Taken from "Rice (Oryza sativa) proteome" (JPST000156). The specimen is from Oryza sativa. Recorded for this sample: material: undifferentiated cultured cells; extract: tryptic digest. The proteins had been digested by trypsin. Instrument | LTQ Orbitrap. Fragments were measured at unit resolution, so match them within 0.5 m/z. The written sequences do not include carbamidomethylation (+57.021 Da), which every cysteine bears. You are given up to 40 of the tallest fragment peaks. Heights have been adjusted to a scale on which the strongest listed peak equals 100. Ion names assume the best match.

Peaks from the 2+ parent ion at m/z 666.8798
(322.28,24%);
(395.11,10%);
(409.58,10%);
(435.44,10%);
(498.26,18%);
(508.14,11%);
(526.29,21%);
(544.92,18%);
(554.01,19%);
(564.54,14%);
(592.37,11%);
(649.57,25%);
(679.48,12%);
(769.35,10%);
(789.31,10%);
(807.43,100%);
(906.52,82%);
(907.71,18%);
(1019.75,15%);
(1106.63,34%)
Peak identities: y(2) (322.28), y(3) (435.44), b(5) (526.29), y(9)-H2O++ (544.92), y(9)++ (554.01), y(4) (564.54), y(5) (679.48), b(7) (769.35), y(6) (807.43), y(7) (906.52), y(7) isotope (907.71), y(8) (1019.75), y(9) (1106.63)
Possible identities:
#1 LLSLVQDELFR (confident)
Mods: none
Chemical formula: C61H101N15O18
Precursor error: +0.1 ppm
Matched intensity: 80%
Neutral mass: 1331.745 Da